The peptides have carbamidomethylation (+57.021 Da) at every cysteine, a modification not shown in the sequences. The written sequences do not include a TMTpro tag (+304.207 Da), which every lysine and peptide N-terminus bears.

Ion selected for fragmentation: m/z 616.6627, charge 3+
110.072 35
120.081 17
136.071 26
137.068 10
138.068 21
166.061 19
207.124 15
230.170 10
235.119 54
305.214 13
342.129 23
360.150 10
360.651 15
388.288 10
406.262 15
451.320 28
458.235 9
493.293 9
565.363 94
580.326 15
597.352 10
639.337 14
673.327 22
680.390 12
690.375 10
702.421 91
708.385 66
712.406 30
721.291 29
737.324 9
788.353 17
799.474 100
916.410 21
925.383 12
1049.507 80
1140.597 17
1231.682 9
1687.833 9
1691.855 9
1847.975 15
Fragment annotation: 451.320 [y1], 565.363 [y2], 702.421 [y3], 799.474 [y4], 1140.597 [y7], 406.262 [b1], 493.293 [b2], 580.326 [b3], 708.385 [b4], 1049.507 [b7], 690.375 [b4-H2O], 680.390 [a4], 1847.975 [precursor], 207.124 [internal-PH-CO], 235.119 [internal-PH], 342.129 [internal-PED], 110.072 [imm(H)], 305.214 [tag ion]
Rank 1: TSSQPEDPHNK (prob. 99%)
Modifications: only the fixed ones
Chemical formula: C66[13C]14H128N18[15N]4O27
Monoisotopic mass: 1846.9670 Da
Precursor error: -0.4 ppm
Backbone bonds with an ion: 8 of 10
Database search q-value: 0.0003
Species: Python bivittatus
Precursor neutral mass: 1846.966 Da

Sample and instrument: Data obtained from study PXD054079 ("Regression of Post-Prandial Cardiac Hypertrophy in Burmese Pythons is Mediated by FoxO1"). Origin (species): Python bivittatus. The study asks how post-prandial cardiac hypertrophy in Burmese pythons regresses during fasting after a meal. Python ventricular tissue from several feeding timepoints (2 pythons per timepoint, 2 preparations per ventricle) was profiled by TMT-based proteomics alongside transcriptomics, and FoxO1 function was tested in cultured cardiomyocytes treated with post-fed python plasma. Sample conditions: material: heart ventricle tissue; mixed: pooled feeding timepoints (TMT multiplex). The digesting enzyme was trypsin. Acquisition instrument: Q Exactive HF-X. Fragment m/z values are singly charged equivalents where a charge could be assigned, and as recorded otherwise.